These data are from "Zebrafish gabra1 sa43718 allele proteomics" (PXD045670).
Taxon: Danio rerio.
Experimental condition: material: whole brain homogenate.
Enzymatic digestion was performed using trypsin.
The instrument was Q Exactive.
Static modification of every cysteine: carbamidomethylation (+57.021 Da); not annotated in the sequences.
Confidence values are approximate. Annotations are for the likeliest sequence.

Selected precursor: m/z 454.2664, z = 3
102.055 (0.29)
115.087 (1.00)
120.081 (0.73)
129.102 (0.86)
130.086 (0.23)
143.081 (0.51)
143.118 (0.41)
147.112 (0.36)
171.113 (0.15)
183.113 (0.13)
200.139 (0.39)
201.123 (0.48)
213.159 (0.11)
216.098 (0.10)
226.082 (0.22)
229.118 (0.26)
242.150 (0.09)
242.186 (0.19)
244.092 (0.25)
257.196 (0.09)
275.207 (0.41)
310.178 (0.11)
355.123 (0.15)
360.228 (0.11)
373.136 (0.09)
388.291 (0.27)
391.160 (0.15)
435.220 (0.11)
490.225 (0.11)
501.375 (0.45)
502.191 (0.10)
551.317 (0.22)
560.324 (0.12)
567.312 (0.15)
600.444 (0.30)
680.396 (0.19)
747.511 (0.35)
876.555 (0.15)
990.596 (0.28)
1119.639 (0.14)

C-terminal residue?
It is lysine (K).

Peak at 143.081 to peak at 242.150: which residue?
The spacing comes out at 99.069. That corresponds to valine (V), residue mass 99.068.

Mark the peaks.
mz,ion
115.087,a2
129.102,y1-H2O
120.081,Imm-F
143.081,b2
201.123,internal VE-CO
501.375,y4
275.207,y2
143.118,internal AV-CO
147.112,y1
747.511,y6
600.444,y5
102.055,Imm-E
990.596,y8
388.291,y3
229.118,internal VE
244.092,internal EN
130.086,y1-NH3
226.082,internal EN-H2O
551.317,y9-H2O^2+
242.186,internal LK
391.160,internal NEF
171.113,internal AV
876.555,y7
355.123,internal ENE-H2O
1119.639,y9
560.324,y9^2+
213.159,internal VL
490.225,internal NEFV
360.228,internal FVL
216.098,internal EN-CO
257.196,y2-H2O
373.136,internal ENE
242.150,b3

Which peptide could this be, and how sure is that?
AAVENEFVLLKK
Conf.: 99%

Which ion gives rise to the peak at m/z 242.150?
The peak at m/z 242.150 is assigned to b3, which represents the first 3 residues (AAV), charge 1+.

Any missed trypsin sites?
missed=1; after K11.

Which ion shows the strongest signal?
You are looking at a2 at m/z 115.087, which corresponds to the first 2 residues (AA), charge 1+, minus CO.